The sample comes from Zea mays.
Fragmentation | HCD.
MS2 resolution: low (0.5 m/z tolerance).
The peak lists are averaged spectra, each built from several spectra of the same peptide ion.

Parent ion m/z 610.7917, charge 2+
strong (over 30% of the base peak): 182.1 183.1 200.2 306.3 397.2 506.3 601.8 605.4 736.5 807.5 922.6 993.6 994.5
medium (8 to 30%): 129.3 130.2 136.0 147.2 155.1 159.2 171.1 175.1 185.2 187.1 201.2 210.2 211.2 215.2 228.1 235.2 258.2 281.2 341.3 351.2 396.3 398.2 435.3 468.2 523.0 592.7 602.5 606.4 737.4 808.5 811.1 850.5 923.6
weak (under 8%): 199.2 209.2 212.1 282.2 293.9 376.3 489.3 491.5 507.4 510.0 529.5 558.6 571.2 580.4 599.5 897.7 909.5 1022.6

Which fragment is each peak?
| m/z | ion |
|---|---|
| 993.6 | y9 |
| 807.5 | y7 |
| 200.2 | a2 |
| 506.3 | y4 |
| 605.4 | y5 |
| 601.8 | parent-H2O^2+ |
| 736.5 | y6 |
| 397.2 | b4-NH3 |
| 306.3 | y2 |
| 922.6 | y8 |
| 994.5 | y9 iso1 |
| 210.2 | b2-H2O |
| 468.2 | b5-NH3 |
| 175.1 | y1 |
| 396.3 | b4-H2O |
| 228.1 | b2 |
| 606.4 | y5 iso1 |
| 808.5 | y7 iso1 |
| 281.2 | b3-H2O |
| 737.4 | y6 iso1 |
| 923.6 | y8 iso1 |
| 435.3 | y3 |
| 398.2 | b4-NH3 iso1 |
| 599.5 | b6-NH3 |
| 507.4 | y4 iso1 |
| 897.7 | b9-H2O |
| 489.3 | y4-NH3 |

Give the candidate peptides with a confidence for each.
QVADAMVAEMR
Conf.: confident, 99%
Also possible: none

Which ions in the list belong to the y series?
y1, y2, y3, y4, y5, y6, y7, y8 and y9.

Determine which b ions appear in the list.
b2.